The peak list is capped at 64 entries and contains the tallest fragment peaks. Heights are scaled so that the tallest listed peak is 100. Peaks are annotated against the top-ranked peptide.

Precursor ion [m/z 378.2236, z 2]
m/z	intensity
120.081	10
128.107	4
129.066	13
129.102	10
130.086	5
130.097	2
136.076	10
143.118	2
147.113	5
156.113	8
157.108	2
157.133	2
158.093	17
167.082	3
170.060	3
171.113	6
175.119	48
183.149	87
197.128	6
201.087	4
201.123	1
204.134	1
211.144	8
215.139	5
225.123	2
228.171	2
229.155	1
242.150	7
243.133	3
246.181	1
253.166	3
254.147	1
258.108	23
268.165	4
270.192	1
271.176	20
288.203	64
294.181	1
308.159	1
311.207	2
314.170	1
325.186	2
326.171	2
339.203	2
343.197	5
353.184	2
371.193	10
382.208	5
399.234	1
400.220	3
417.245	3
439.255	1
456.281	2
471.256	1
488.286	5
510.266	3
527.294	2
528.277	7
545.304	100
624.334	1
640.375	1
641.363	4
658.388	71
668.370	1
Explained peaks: y1 (175.119); y2 (288.203); y3 (417.245); y4 (488.286); y5 (545.304); y6 (658.388); b2 (211.144); b3 (268.165); b4 (339.203); y1-H2O (157.108); y1-NH3 (158.093); y2-H2O (270.192); y2-NH3 (271.176); y3-H2O (399.234); y3-NH3 (400.220); y4-NH3 (471.256); y5-H2O (527.294); y5-NH3 (528.277); y6-H2O (640.375); y6-NH3 (641.363); a2 (183.149); a4 (311.207); internal GA (129.066); internal LG-CO (143.118); internal LG (171.113); internal AE (201.087); internal EL-CO (215.139); internal EL-H2O (225.123); internal LGA (242.150); internal EL (243.133); internal GAE (258.108); internal AEL (314.170); internal LGAE (371.193)
Call: PLGAELR (confident)
Modified residues: none
Formula: C33H58N10O10
Theoretical neutral mass: 754.4337 Da
Precursor mass error: -1.4 ppm
Matched intensity: 84%
Cleavages seen: 6 of 6
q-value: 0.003

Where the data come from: Peptides were produced with trypsin as the protease. Instrument = Q Exactive.